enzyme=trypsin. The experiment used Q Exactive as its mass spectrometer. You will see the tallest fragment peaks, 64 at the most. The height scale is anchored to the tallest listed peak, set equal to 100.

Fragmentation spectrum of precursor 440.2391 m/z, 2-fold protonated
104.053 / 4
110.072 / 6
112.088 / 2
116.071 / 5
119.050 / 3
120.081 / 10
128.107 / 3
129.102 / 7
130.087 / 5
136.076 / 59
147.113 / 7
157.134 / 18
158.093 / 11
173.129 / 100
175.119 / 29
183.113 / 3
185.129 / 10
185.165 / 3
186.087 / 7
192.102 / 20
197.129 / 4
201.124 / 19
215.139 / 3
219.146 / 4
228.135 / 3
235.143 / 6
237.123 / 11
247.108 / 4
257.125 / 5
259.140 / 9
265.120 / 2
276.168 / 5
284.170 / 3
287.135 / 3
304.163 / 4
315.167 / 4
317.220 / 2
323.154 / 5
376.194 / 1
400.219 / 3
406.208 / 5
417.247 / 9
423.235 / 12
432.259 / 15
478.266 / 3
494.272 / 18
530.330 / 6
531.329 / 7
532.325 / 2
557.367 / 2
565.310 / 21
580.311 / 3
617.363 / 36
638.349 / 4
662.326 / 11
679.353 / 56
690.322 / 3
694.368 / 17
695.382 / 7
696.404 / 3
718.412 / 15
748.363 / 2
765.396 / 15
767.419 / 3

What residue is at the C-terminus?
Arginine, i.e. R.

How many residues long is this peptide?
Residue count: 8.

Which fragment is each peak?
175.12  y1 +R
276.17  y2 +T
423.24  y3 +F
494.27  y4 +A
565.31  y5 +A
679.35  y6 +N
201.12  b2 +SL
315.17  b3 +N
158.09  y1-NH3
259.14  y2-NH3
406.21  y3-NH3
662.33  y6-NH3
183.11  b2-H2O
173.13  a2
186.09  internal-NA
228.14  internal-LN
257.13  internal-NAA
112.09  R-NH3 immonium
120.08  F immonium

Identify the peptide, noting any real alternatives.
SLNAAFTR (prob. 99%)

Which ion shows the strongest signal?
Ion: a2. m/z: 173.129. Corresponds to the first 2 residues (SL), charge 1+, minus CO.

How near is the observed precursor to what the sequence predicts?
The calculated m/z comes out at 440.2378, for an error of +3.0 ppm.